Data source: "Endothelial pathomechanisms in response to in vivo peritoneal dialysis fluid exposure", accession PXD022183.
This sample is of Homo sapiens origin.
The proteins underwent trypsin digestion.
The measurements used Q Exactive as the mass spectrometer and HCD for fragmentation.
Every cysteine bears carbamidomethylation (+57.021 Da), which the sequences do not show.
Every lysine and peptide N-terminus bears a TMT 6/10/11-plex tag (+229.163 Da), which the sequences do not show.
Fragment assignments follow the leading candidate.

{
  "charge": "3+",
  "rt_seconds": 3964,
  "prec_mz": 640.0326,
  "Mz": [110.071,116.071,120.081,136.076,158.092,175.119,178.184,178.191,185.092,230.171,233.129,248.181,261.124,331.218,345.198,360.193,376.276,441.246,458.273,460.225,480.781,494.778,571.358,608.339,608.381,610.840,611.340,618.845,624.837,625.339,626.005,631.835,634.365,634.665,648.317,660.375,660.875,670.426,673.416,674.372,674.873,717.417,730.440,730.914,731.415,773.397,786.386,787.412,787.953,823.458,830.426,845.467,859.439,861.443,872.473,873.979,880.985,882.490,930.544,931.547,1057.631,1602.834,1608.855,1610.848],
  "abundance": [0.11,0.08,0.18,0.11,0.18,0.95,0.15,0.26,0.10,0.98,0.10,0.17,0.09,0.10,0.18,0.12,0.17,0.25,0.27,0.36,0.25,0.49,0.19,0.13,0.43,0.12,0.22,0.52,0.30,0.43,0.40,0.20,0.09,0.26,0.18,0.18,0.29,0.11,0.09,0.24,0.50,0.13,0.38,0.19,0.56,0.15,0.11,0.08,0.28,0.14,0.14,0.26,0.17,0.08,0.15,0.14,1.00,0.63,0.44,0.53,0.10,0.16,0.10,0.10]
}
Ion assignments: y(1) +R (175.119); y(4) +PSV (458.273); y(5) +L (571.358); y(6) +V (670.426); y(8) +PY (930.544); b(1) +D (345.198); b(2) +D (460.225); b(5)^2 +NGK (494.778); b(7)^2 +PY (624.837); b(8)^2 +V (674.372); b(9)^2 +L (730.914); y(1)-17 (158.092); y(4)-17 (441.246); PYV internal (360.193); Y immonium (136.076); cleaved tag (230.171); b(7)^2 M+1 (625.339)
Top hit: DDNGKPYVLPSVR
Match confidence: very strong, 99%
Lower-ranked matches: nothing close
PTMs: only the fixed ones | Precursor mass error: +1.8 ppm | Bond coverage: 7 of 12 | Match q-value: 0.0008 | Protein match: Aspartate aminotransferase, mitochondrial (GOT2, P00505) | Location: 69-81 | Species: Homo sapiens | Observed mass: 1917.076 Da